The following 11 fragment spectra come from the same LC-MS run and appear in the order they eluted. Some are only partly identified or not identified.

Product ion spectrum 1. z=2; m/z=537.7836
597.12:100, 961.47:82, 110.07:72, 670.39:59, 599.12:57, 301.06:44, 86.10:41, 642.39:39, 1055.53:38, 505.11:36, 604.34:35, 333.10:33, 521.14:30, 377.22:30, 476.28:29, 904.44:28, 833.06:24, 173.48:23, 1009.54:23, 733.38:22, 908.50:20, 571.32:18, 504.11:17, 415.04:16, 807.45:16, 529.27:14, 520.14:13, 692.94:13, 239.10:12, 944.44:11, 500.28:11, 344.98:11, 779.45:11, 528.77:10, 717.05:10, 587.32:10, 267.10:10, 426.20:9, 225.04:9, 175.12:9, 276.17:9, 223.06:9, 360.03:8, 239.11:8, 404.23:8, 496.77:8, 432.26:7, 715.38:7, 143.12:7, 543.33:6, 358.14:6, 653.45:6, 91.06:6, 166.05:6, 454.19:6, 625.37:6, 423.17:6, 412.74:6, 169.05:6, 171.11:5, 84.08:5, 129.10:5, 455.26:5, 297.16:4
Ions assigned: no ion series assigned
Likeliest peptide: unassigned

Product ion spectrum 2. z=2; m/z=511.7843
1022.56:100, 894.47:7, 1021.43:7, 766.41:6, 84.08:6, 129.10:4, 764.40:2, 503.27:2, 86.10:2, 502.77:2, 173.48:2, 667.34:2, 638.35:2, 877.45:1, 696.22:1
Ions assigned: no ion series assigned
Likeliest peptide: no reliable match

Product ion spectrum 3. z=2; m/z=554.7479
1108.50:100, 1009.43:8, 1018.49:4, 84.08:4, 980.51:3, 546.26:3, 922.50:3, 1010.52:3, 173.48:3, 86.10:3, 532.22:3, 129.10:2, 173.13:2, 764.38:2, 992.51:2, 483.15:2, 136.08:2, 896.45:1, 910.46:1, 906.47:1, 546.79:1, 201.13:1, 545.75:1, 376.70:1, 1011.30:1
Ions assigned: no ion series assigned
Likeliest peptide: unassigned

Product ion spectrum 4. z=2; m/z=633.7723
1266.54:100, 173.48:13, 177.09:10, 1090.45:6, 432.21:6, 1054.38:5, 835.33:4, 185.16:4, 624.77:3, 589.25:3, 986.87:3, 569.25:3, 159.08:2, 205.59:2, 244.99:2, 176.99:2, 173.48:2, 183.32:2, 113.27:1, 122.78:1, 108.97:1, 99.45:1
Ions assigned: no ion series assigned
Likeliest peptide: no confident match

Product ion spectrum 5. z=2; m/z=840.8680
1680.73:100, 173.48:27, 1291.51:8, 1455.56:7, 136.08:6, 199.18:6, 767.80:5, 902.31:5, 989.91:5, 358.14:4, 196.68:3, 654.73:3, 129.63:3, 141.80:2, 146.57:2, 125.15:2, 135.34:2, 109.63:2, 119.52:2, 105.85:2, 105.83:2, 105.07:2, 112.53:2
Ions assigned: no ion series assigned
Likeliest peptide: unidentified

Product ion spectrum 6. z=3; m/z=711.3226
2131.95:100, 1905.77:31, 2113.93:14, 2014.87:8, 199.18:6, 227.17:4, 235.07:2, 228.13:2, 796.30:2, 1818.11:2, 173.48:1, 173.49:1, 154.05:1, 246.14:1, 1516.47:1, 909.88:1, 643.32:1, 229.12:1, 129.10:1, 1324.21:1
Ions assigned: no ion series assigned
Likeliest peptide: none found

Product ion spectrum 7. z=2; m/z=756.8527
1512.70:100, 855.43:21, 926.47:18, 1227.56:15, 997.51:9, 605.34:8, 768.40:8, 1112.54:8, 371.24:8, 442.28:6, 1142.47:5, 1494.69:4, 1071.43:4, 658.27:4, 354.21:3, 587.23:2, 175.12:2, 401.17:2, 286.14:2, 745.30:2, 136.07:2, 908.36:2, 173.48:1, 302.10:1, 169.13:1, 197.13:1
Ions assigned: no ion series assigned
Likeliest peptide: unidentified

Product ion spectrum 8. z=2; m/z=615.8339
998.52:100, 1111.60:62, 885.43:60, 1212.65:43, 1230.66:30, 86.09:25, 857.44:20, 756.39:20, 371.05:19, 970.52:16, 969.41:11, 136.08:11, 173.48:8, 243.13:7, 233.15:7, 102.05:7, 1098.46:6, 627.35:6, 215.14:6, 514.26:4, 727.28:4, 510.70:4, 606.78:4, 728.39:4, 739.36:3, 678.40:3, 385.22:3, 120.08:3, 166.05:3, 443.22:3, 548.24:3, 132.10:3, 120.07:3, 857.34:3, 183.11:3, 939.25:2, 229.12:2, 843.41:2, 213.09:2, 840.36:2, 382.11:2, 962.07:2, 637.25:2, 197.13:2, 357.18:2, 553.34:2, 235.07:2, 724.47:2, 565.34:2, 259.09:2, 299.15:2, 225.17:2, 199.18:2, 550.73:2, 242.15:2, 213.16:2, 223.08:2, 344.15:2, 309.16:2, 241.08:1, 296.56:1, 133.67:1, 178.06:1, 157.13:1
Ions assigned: 120.07 y1 +T, 233.15 y2 +L, 385.22 b3 +RLD, 514.26 b4 +E, 627.35 b5 +L, 756.39 b6 +E, 885.43 b7 +E, 443.22 b7^2, 998.52 b8 +L, 1111.60 b9 +L, 102.05 y1-H2O, 215.14 y2-H2O, 739.36 b6-NH3, 728.39 a6, 857.44 a7, 970.52 a8, 1230.66 p, 229.12 internal LD, 241.08 internal EE-H2O, 243.13 internal EL, 259.09 internal EE, 86.09 Imm-L/I
Likeliest peptide: RLDELEELLT (confidence 95%)
PTMs: none | Molecular formula: C53H91N13O20 | Mass error: +2.4 ppm | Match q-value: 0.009 | Order not shown by the fragments: R1-D3

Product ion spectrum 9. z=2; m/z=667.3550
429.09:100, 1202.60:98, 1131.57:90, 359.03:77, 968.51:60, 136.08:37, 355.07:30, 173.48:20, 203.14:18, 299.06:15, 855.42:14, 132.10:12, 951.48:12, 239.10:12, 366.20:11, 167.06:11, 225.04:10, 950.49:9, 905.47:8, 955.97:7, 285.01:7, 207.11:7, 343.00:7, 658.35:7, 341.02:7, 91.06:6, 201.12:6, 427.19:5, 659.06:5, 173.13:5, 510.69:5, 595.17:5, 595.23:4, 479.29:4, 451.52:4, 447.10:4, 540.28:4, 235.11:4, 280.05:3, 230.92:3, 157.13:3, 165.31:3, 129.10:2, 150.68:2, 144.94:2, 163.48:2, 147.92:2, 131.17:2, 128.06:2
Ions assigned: 132.10 y1 +L, 203.14 y2 +A, 366.20 y3 +Y, 479.29 y4 +I, 905.47 y9, 201.12 b2 +VT, 855.42 b9, 968.51 b10 +I, 1131.57 b11 +Y, 1202.60 b12 +A, 950.49 b10-H2O, 951.48 b10-NH3, 173.13 a2, 658.35 p-H2O^2, 207.11 internal YA-CO, 235.11 internal YA, 427.19 internal PSNGA, 540.28 internal PSNGAI, 136.08 Imm-Y
Likeliest peptide: VTIDPSNGAIYAL (confidence 95%)
PTMs: none | Molecular formula: C60H96N14O20 | Mass error: +2.2 ppm | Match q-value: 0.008 | Order not shown by the fragments: V1-T2, I3-D4, P5-A9

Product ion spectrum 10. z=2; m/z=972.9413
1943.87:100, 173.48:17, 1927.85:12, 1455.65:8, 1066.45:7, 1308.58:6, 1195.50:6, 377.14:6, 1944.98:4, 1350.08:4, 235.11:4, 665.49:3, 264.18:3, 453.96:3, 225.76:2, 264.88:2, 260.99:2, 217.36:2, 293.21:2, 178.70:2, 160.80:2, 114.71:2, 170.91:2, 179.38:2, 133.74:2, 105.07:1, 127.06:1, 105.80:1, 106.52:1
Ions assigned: no ion series assigned
Likeliest peptide: none found

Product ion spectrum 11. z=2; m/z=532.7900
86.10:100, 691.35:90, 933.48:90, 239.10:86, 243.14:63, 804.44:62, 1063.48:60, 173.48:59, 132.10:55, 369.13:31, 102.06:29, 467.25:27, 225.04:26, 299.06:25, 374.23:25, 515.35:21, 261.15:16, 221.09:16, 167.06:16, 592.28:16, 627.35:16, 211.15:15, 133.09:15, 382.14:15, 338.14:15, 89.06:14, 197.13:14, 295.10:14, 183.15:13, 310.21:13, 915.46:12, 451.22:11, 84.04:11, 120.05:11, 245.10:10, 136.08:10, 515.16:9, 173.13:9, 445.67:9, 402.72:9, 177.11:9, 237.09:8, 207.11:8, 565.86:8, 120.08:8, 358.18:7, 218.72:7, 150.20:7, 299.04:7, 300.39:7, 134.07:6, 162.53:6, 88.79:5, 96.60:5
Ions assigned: no ion series assigned
Likeliest peptide: none found

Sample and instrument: Sample from Homo sapiens. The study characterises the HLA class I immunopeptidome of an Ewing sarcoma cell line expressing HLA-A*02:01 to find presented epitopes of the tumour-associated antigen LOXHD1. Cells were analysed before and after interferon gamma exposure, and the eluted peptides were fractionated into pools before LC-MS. HLA-I complexes from SK-N-MC/HLA-A*02:01 cells were immunoprecipitated (bb7.2 then w6/32) and acid-eluted. Peptides were fractionated on monolithic C18 RP-HPLC into pools, then analysed label-free on an Orbitrap Fusion. Sample conditions: run type: fraction series; strain: SK-N-MC expressing HLA-A*02:01; material: cells; health: Ewing sarcoma; treatment: untreated; extract: HLA class I peptides (bb7.2 immunoprecipitation); fraction: 4. The peptides went into the measurement without being digested by a protease. Acquisition instrument: Orbitrap Fusion.